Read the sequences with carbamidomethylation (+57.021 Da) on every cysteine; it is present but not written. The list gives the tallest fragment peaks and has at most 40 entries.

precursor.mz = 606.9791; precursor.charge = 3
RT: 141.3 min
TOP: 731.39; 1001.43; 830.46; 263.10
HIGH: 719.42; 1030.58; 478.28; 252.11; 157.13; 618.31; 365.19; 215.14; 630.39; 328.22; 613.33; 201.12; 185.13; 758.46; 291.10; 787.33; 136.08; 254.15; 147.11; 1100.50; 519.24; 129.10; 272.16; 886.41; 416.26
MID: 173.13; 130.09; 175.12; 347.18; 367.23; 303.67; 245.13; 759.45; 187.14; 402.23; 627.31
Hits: {"HNILQIVDVCHDVEK": "99%"}
Mods: only the fixed ones | Chemical formula: C78H127N23O25S | Calculated monoisotopic mass: 1817.9094 Da | Error: +3.3 ppm | Taxon: Homo sapiens | Order not fixed by the main ion series: H1-N2, V9-C10, H11-E14
Annotation: 1001.43 -> y8+; 719.42 -> b6+; 478.28 -> b4+; 252.11 -> b2+; 365.19 -> b3+; 147.11 -> y1+; 1100.50 -> y9+; 129.10 -> y1-H2O+; 886.41 -> y7+; 130.09 -> y1-NH3+; 347.18 -> b3-H2O+; 303.67 -> b5++; 627.31 -> y5+

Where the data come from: The biological material was derived from Homo sapiens. Peptides were fragmented with HCD.